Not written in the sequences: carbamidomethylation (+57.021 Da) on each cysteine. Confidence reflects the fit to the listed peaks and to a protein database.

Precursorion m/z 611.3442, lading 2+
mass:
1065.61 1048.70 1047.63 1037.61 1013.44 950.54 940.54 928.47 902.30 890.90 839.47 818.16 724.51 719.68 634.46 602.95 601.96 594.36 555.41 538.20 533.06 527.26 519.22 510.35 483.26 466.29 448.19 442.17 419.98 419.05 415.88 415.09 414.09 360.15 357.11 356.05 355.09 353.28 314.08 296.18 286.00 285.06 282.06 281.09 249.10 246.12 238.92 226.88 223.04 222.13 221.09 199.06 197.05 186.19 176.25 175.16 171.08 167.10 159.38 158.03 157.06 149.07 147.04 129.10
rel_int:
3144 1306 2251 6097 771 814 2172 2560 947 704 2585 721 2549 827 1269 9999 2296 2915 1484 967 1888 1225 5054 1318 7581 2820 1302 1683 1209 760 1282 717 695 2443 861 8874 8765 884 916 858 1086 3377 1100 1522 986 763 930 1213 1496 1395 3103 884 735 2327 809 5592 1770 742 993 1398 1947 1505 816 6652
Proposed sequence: RHGALLAVNDR (firm, 99%)
Elemental formula: C51H88N20O15
Calculated monoisotopic mass: 1220.6738 Da
Precursor error: +0.0 ppm
From protein: Thiamine-phosphate synthase (thiE, A0QQK7)
Measured neutral mass: 1220.674 Da
Peaks accounted for: 129.10 -> a1; 157.06 -> y1-H2O; 175.16 -> y1; 928.47 -> y9; 1047.63 -> b10; 1048.70 -> b10 13C; 1065.61 -> y10

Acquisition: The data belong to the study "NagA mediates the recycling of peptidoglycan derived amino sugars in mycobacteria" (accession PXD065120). The biological material was derived from Mycolicibacterium smegmatis. Experimental condition: material: whole cells; medium: Middlebrook 7H9; time: mid-exponential phase (OD600 0.8); genotype: wild type. The proteins underwent trypsin digestion. Acquisition was done on Orbitrap Fusion. Fragment masses are of low resolution, good to about 0.5 m/z.